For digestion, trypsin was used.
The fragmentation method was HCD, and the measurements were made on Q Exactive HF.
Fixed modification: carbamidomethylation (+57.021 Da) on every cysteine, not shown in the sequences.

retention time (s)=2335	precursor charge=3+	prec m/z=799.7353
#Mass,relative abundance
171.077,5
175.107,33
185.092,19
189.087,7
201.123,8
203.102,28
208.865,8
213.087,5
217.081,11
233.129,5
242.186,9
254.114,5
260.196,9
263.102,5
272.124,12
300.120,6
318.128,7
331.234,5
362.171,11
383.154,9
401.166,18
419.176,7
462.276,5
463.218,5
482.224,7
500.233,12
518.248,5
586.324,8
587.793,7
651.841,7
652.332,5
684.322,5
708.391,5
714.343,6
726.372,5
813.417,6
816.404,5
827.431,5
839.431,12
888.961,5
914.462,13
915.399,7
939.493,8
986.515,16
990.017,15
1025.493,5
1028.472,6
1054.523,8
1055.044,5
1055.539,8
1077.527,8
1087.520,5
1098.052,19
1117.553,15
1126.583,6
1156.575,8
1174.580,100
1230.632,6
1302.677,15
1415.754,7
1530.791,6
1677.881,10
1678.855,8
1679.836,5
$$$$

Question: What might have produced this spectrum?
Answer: TTSETTVFDLKPYTSYTMAIK (99%)

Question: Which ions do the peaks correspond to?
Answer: y10 1174.58 | a2 175.11 | b2 203.10 | b2-H2O 185.09 | y19++ 1098.05 | b4-H2O 401.17 | y11 1302.68 | y17++ 990.02 | y8 914.46 | y14++ 839.43 | b3-H2O 272.12 | int(VFD) 362.17 | int(SE) 217.08 | y2 260.20 | y2-H2O 242.19 | y16++ 939.49 | int(TV) 201.12 | y10-H2O 1156.58 | y18++ 1054.52 | y9 1077.53 | int(TS) 189.09 | y12 1415.75 | y10++ 587.79 | b4 419.18 | y11++ 651.84 | int(TSE) 318.13 | y7 813.42 | int(TSE-H2O) 300.12 | y13 1530.79 | y15++ 888.96 | int(FD) 263.10 | y12++ 708.39 | b12-NH3++ 652.33 | int(TVFD) 463.22 | y3 331.23 | int(TS-H2O) 171.08 | y4 462.28

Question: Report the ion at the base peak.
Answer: m/z 1174.580 corresponds to y10, i.e. the last 10 residues (PYTSYTMAIK), charge 1+.

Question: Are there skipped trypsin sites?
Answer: No site was missed.